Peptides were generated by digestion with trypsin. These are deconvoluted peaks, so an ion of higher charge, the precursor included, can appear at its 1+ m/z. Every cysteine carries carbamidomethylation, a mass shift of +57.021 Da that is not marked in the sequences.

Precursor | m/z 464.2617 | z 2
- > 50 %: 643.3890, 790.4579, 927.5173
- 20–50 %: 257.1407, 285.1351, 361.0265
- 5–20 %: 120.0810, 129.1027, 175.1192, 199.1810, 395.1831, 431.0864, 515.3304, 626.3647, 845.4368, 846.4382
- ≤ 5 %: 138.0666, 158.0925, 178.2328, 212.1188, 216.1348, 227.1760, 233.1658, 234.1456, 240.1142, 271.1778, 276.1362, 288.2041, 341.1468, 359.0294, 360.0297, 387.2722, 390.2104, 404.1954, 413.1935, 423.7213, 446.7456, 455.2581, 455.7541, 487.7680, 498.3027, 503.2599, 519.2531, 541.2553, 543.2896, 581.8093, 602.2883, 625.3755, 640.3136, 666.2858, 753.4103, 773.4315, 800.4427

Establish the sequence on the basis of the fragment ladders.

Precursor m/z 464.2617, charge 2+, neutral mass 926.509 Da.

Take water plus a proton (19.018) as the start and read the y series from the C-terminus:
y1 175.1192: +156.1014 = R
y2 288.2041: +113.0849 = L/I
y3 387.2722: +99.0681 = V
y4 515.3304: +128.0582 = Q
y5 643.3890: +128.0586 = Q
y6 790.4579: +147.0689 = F
MH+ - last y ion: 137.06 = H

b fragments, read from the N-terminus, starting with one proton (1.007):
b2 285.1351: +284.1278 = perhaps F + H (order unknown)
b3 413.1935: +128.0584 = Q
b4 541.2553: +128.0618 = Q
b6 753.4103: +212.1550 = perhaps L/I + V (order unknown)
From the last b ion to the whole peptide (MH+ - H2O): 156.10 = R

The assignment is HFQQVLR, and calculation gives its mass as 926.509 Da. The ladders do not distinguish L from I.

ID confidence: 99%
Fragment annotation: 120.0810 immonium F, 158.0925 y1-NH3+, 175.1192 y1+, 257.1407 a2+, 271.1778 y2-NH3+, 276.1362 int(FQ), 285.1351 b2+, 288.2041 y2+, 387.2722 y3+, 395.1831 b3-H2O+, 404.1954 int(FQQ), 413.1935 b3+, 455.2581 precursor-H2O++, 455.7541 precursor-NH3++, 498.3027 y4-NH3+, 503.2599 int(FQQV), 515.3304 y4+, 541.2553 b4+, 626.3647 y5-NH3+, 643.3890 y5+, 753.4103 b6+, 773.4315 y6-NH3+, 790.4579 y6+, 927.5173 precursor+